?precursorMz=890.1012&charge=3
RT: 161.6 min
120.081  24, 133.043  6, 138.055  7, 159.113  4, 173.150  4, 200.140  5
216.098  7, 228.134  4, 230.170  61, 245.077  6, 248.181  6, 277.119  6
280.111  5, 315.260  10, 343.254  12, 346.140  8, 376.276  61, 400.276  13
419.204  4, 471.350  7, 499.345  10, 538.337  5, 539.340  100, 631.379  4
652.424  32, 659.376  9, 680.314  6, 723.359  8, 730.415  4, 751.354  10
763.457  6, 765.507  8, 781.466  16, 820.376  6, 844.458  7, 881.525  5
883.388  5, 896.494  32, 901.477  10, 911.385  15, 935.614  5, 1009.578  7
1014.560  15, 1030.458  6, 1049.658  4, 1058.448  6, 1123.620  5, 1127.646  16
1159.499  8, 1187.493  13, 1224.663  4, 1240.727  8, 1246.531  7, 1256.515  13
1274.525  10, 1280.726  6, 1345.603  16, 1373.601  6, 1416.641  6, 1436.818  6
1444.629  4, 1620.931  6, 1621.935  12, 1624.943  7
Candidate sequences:
* FDRFNAC(+57.02)FESVATNIDEIYK(+229.16): 99%
Modifications: carbamidomethylation on C7 and a TMT 6/10/11-plex tag on K20; Elemental formula: C117[13C]4H179N28[15N]O37S; Theoretical neutral mass: 2667.2842 Da; Error: -0.9 ppm; Intensity explained: 70%; Bonds covered: 16 of 19
Ion assignments:
| m/z | ion |
|---|---|
| 539.340 | y2 |
| 230.170 | tag ion |
| 376.276 | y1 |
| 896.494 | y5 |
| 652.424 | y3 |
| 120.081 | imm. F |
| 781.466 | y4 |
| 1345.603 | a11 |
| 911.385 | b7 |
| 1187.493 | b9 |
| 1256.515 | b10-H2O |
| 1274.525 | b10 |
| 751.354 | b6 |
| 1159.499 | a9 |
| 723.359 | a6 |
| 1009.578 | y6 |
| 216.098 | int TN |
| 1246.531 | a10 |
| 763.457 | y4-H2O |
| 1373.601 | b11 |
| 680.314 | b5 |
| 277.119 | int FE |
| 245.077 | int DE |
| 1058.448 | b8 |
| 1416.641 | a12 |
| 1030.458 | a8 |
| 133.043 | imm. C(cam) |
| 1123.620 | y7 |
| 200.140 | int NI-CO |
| 883.388 | a7 |
| 228.134 | int NI |
| 1224.663 | y8 |
| 419.204 | b3 |
| 1444.629 | b12 |

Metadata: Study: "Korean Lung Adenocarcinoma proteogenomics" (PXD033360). Sample organism: Homo sapiens. Sample conditions: material: lung tissue; clinical group: never-smoker lung adenocarcinoma without EGFR or ALK alteration; extract: tryptic peptides, high-pH reversed-phase fraction, global proteome; fraction: 4. The protease used was trypsin. MS2 spectra: HCD, acquired on Q Exactive.